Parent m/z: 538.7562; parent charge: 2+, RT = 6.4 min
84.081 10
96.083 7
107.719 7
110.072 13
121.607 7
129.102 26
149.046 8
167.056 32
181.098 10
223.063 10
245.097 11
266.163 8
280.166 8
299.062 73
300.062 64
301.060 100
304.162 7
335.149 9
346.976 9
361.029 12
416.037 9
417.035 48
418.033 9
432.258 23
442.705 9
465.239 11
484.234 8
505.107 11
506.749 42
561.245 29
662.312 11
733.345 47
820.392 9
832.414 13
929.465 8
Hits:
- M(+15.99)PVADDERK - 99%
Precursor mass error: +1.0 ppm
Backbone bonds with an ion: 5 of 8
Source protein: Uncharacterized protein (A0A7M7IMA8)
Position in protein: 19-27
Cleavage: one end was not made by the enzyme
Ions assigned: 84.081 = imm. K-NH3 | 129.102 = y1-H2O | 181.098 = b2-CH4SO | 245.097 = b2 | 280.166 = b3-CH4SO | 432.258 = y3 | 465.239 = y8 2+ | 662.312 = y5 | 733.345 = y6 | 832.414 = y7 | 929.465 = y8

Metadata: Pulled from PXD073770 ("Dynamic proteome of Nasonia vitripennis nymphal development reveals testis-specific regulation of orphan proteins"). Sample species: Nasonia vitripennis. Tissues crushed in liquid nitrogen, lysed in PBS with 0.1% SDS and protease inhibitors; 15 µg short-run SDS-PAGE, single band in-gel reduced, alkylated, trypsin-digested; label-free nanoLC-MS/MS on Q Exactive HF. The proteins had been digested by trypsin. The instrument in this experiment was Q Exactive HF.